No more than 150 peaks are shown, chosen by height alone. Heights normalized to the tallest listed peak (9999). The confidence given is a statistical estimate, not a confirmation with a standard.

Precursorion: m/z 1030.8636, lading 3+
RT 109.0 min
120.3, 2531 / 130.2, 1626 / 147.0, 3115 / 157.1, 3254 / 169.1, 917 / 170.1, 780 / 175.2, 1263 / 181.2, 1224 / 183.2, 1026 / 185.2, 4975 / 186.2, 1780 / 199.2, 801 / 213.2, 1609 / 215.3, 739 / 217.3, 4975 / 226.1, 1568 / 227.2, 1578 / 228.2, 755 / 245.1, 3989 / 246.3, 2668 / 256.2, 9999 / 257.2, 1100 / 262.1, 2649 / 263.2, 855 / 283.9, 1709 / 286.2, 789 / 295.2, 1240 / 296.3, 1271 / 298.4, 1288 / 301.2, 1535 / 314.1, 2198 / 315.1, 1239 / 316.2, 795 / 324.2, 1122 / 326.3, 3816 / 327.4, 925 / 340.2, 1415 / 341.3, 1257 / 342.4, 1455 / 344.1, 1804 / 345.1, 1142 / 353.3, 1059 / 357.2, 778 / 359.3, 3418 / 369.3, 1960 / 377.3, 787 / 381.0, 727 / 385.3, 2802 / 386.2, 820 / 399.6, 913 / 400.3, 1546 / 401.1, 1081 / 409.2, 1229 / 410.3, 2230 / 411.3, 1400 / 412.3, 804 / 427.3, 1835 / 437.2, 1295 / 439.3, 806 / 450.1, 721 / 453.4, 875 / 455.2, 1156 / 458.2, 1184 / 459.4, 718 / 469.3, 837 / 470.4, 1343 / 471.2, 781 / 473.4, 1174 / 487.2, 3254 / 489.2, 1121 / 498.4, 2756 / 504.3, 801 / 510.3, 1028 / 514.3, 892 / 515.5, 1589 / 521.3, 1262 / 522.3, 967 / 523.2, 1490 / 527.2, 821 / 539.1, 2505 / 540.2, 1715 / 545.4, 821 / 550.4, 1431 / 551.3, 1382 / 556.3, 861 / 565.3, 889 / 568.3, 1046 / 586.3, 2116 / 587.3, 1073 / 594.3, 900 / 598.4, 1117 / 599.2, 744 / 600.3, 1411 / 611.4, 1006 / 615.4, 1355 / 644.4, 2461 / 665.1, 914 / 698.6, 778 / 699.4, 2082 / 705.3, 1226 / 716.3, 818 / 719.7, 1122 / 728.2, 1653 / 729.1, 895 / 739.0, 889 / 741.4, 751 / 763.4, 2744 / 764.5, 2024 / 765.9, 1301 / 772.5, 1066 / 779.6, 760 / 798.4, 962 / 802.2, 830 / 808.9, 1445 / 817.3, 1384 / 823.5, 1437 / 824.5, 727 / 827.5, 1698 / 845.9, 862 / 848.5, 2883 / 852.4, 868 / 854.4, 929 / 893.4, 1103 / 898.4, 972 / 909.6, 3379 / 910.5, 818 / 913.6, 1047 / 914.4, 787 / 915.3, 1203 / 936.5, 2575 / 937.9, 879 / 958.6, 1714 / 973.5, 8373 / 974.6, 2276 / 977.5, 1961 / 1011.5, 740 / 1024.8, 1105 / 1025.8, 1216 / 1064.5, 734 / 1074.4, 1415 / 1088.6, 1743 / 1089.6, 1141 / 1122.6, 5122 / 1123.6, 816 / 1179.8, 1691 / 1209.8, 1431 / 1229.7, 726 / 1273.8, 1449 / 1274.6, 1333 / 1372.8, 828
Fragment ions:
* 147.0 = y1 +K
* 359.3 = y3 +LV
* 458.2 = y4 +V
* 515.5 = y5 +G
* 763.4 = y7 +TM[Oxidation]
* 973.5 = y9 +PI
* 487.2 = y9^2+
* 1088.6 = y10 +D
* 1273.8 = y12 +GQ
* 1372.8 = y13 +V
* 808.9 = y15^2+ +PF
* 185.2 = b2 +AI
* 256.2 = b3 +A
* 369.3 = b4 +L
* 823.5 = b8
* 936.5 = b9 +I
* 909.6 = b16^2+
* 937.9 = b17^2+ +G
* 157.1 = a2
* 498.4 = b5 or y5-NH3
* 120.3 = imm F
* 824.5 = b8 13C
* 974.6 = y9 13C
* 1089.6 = y10 13C
* 1274.6 = y12 13C
Top candidate: AIALEPDLIM[Oxidation]FDEPFVGQDPITM[Oxidation]GVLVK
Reliability: 0.99
Could also be: -
Monoisotopic mass: 3089.5705 Da
Backbone bonds with an ion: 16 of 27
Residues the ladder does not order: A1-I2, E5-L8, M10-E13, P14-F15, P20-I21, T22-M23, L26-V27

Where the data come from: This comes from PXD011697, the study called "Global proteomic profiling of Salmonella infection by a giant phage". The origin of the sample is Salmonella phage SPN3US. The sample: material: cells; medium: M9CA medium with glucose. Cleavage enzyme: trypsin. Instrument of acquisition: Orbitrap Fusion Lumos. Fragment m/z values are accurate only to about 0.5.